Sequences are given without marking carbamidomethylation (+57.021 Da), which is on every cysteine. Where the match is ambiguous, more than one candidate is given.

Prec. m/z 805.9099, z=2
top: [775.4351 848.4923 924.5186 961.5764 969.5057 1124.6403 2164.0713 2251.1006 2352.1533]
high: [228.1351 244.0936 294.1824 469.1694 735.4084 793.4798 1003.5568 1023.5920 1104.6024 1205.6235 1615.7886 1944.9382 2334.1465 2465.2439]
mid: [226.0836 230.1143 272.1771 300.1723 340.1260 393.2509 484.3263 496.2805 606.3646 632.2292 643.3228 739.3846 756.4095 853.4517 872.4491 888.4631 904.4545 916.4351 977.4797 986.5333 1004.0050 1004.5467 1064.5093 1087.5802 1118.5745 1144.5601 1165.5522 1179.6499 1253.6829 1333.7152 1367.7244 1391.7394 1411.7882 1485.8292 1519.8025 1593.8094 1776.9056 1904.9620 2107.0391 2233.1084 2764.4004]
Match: ENNEYLLENVVFK
Est. probability: 0.99
Modified residues: none
Cleavages seen: 9 of 12
Taxon: Enterobacter cloacae
Order taken from the database: E1-N2, N9-V10, F12-K13
Matched peaks:
226.0836,b(2)-18
244.0936,b(2)
294.1824,y(2)
340.1260,b(3)-18
393.2509,y(3)
469.1694,b(4)-18
606.3646,y(5)
632.2292,b(5)-18
735.4084,y(6)
848.4923,y(7)
961.5764,y(8)
1124.6403,y(9)
1253.6829,y(10)
1367.7244,y(11)

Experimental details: The sample is from Enterobacter cloacae. Sample details: strain: ATCC 23355; material: cell lysate; extract: streptavidin enrichment of click-labelled proteins. The digestion used trypsin. The instrument was Q Exactive Plus. Charge deconvolution was applied to those fragments whose charge was readable.